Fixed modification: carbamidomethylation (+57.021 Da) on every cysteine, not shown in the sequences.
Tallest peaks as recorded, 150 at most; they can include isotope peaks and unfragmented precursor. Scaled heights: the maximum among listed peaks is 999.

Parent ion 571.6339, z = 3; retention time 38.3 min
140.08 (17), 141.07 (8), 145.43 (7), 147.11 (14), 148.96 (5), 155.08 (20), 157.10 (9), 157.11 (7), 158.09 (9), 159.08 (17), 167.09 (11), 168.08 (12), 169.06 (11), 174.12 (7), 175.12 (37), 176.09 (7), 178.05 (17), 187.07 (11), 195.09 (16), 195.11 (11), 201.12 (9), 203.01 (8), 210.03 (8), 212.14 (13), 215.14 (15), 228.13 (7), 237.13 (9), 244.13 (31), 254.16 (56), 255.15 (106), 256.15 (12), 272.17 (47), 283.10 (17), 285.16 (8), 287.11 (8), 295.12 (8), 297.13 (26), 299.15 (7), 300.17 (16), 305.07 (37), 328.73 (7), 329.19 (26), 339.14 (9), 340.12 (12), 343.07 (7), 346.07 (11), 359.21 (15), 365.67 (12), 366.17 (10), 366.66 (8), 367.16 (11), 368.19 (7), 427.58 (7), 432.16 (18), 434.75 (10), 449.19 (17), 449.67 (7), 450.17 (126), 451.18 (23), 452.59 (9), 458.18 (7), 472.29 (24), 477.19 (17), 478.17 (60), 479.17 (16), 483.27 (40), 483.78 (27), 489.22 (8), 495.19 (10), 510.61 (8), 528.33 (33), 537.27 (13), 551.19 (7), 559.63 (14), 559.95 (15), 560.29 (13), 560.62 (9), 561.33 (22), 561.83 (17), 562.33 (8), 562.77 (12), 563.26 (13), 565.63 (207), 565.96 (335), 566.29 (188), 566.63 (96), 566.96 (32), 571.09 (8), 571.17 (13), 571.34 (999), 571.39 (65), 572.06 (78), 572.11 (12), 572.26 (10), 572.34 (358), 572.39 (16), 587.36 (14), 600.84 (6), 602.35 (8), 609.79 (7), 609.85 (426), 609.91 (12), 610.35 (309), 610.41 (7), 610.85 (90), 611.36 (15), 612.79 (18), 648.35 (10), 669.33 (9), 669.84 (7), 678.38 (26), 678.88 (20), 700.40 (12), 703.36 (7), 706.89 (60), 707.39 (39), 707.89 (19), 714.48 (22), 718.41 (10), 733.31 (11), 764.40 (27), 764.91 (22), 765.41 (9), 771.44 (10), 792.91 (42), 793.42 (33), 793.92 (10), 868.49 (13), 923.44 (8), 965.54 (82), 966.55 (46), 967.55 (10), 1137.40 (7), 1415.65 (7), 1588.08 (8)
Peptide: QGDGHPRPPAEVLSPR [0.99]
Mods: none; Theoretical neutral mass: 1711.8754 Da; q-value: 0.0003; Residues whose order the peaks leave open: E11-V12
Ion assignments: 157.11 -> y1-18; 158.09 -> a2; 167.09 -> internal GH-28; 168.08 -> b2-18; 169.06 -> b2-17; 175.12 -> y1; 195.09 -> internal GH; 195.11 -> internal PP; 201.12 -> internal LS; 228.13 -> y4-17(2+); 254.16 -> y2-18; 255.15 -> y2-17; 256.15 -> y2-17 iso1; 272.17 -> y2; 283.10 -> b3-18; 340.12 -> b4-18; 359.21 -> y3; 365.67 -> b7-18(2+); 366.17 -> b7-17(2+); 366.66 -> b7-17(2+) iso1; 434.75 -> y8(2+); 472.29 -> y4; 477.19 -> b5-18; 478.17 -> b5-17; 479.17 -> b5-17 iso1; 483.27 -> y9(2+); 483.78 -> y9(2+) iso1; 495.19 -> b5; 561.33 -> y10(2+); 561.83 -> y10(2+) iso1; 562.33 -> y10(2+) iso2; 562.77 -> b11-18(2+); 563.26 -> b11-17(2+); 565.63 -> precursor-18(3+); 565.96 -> precursor-17(3+); 566.29 -> precursor-17(3+) iso1; 566.63 -> precursor-17(3+) iso2; 566.96 -> precursor-17(3+) iso3; 600.84 -> y11-18(2+); 609.85 -> y11(2+); 610.35 -> y11(2+) iso1; 610.85 -> y11(2+) iso2; 611.36 -> y11(2+) iso3; 612.79 -> b12-17(2+); 648.35 -> internal PRPPAE; 678.38 -> y12(2+); 678.88 -> y12(2+) iso1; 700.40 -> y6; 706.89 -> y13(2+); 707.39 -> y13(2+) iso1; 707.89 -> y13(2+) iso2; 764.40 -> y14(2+); 764.91 -> y14(2+) iso1; 765.41 -> y14(2+) iso2; 771.44 -> y7; 792.91 -> y15(2+); 793.42 -> y15(2+) iso1; 793.92 -> y15(2+) iso2; 868.49 -> y8; 965.54 -> y9; 966.55 -> y9 iso1; 967.55 -> y9 iso2

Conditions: This one is from Mus musculus. Sample conditions: material: cerebrospinal fluid. Digestion protease: trypsin. Which instrument and fragmentation? Q Exactive HF and HCD.